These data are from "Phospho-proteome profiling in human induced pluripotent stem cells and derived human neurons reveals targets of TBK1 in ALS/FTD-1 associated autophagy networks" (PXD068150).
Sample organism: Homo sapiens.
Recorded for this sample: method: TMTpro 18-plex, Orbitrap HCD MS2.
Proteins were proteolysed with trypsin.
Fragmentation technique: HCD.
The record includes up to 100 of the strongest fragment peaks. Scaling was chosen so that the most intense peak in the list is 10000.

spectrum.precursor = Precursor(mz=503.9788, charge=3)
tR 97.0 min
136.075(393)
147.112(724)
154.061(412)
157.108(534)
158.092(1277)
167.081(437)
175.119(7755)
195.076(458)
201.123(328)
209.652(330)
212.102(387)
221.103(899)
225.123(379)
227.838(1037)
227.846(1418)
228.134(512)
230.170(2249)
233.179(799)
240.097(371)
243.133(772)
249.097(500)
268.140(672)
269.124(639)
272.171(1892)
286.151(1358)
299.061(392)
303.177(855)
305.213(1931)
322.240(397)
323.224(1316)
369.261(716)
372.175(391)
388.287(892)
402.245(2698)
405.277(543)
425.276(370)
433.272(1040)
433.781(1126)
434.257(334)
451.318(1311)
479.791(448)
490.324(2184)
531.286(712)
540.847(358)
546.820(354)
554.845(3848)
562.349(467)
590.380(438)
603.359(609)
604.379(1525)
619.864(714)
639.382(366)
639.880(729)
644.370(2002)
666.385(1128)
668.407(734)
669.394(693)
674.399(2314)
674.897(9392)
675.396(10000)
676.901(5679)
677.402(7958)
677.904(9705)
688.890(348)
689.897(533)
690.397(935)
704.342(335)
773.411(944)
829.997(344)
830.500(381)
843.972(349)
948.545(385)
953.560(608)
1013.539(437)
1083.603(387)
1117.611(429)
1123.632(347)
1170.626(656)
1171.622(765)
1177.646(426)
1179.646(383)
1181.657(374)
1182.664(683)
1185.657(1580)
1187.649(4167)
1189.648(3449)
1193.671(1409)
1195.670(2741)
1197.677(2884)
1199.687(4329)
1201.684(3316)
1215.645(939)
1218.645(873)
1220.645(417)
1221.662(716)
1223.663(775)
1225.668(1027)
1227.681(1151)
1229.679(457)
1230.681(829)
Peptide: [TMTpro]-K[TMTpro]ELEVQR
Est. probability: 90%
Alternative assignments: [TMTpro]-K[TMTpro]EIEVQR, 10%
Calculated monoisotopic mass: 1508.9172 Da; Error: -1.7 ppm; Order not fixed by the main ion series: none
Fragment assignments (top candidate): 157.108 y1-H2O | 158.092 y1-NH3 | 175.119 y1 | 286.151 y2-NH3 | 303.177 y2 | 305.213 intact tag | 369.261 b1^2 | 402.245 y3 | 433.781 b2^2 | 490.324 b3^2 | 531.286 y4 | 554.845 b4^2 | 604.379 b5^2 | 644.370 y5 | 668.407 b6^2 | 773.411 y6